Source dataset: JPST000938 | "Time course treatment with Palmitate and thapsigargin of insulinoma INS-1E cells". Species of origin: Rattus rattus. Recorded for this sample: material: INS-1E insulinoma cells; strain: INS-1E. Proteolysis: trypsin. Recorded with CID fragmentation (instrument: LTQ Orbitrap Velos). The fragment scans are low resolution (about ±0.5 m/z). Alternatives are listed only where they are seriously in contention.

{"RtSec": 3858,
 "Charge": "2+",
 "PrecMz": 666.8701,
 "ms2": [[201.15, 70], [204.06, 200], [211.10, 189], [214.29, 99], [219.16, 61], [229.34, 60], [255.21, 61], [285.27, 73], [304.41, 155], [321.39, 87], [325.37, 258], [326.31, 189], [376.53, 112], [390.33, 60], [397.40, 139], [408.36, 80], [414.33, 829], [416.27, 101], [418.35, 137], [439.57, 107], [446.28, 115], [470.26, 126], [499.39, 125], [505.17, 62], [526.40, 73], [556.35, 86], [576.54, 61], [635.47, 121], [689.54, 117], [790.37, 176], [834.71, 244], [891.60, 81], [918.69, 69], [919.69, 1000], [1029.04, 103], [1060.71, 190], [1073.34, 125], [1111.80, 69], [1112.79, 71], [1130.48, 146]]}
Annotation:
y2 204.06
y4 414.33
b1 376.53
b2 505.17
b3 576.54
b4 689.54
b5 790.37
b6 919.69
y4-NH3 397.40
y5-NH3 526.40
b8-H2O 1111.80
b8-NH3 1112.79
a6 891.60
Ranked matches:
1. [iTRAQ8plex]-AEALTEPLNA, probability 99%
PTMs: an iTRAQ 8-plex tag on the N-terminus
Molecular formula: C51[13C]7H97N14[15N]O20
Backbone bonds with an ion: 7 of 9
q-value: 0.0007
Source protein: CKLF-like MARVEL transmembrane domain containing 6 (Cmtm6, A0ABK0L657)
Observed mass: 1331.726 Da